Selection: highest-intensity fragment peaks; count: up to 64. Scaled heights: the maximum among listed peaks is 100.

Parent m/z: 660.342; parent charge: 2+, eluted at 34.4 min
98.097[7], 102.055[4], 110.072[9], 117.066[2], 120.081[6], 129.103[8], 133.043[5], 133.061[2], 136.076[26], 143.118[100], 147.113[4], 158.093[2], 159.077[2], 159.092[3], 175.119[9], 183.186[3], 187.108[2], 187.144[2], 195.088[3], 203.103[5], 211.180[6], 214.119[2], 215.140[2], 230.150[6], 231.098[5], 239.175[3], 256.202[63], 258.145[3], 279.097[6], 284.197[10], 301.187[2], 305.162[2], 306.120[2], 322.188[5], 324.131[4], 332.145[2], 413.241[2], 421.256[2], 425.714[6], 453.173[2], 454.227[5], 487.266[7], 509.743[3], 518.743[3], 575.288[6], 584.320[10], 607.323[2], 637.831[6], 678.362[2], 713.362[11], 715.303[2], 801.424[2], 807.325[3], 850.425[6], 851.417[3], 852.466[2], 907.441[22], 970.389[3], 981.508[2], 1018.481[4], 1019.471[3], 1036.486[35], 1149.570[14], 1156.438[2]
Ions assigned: {"175.119": "y1", "322.188": "y2", "421.256": "y3", "584.320": "y4", "713.362": "y5", "850.425": "y6", "425.714": "y6(2+)", "907.441": "y7", "454.227": "y7(2+)", "1036.486": "y8", "518.743": "y8(2+)", "1149.570": "y9", "575.288": "y9(2+)", "284.197": "b2", "413.241": "b3", "607.323": "b5", "158.093": "y1-NH3", "305.162": "y2-NH3", "1018.481": "y8-H2O", "509.743": "y8-H2O(2+)", "143.118": "a1", "256.202": "a2", "195.088": "internal GH", "306.120": "internal EGH-H2O", "324.131": "internal EGH", "453.173": "internal EGHE", "102.055": "immonium E", "110.072": "immonium H", "120.081": "immonium F", "136.076": "immonium Y"}
Peptide call: (+57.02)-LLEGHEYVFR
Probability: 0.80
Precursor neutral mass: 1318.669 Da

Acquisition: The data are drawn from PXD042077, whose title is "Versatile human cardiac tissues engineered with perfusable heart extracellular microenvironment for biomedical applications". Organism: Sus scrofa domesticus. Conditions of this sample: material: decellularized heart extracellular matrix hydrogel. Digest: trypsin. Instrument: Q Exactive HF (fragmentation by HCD).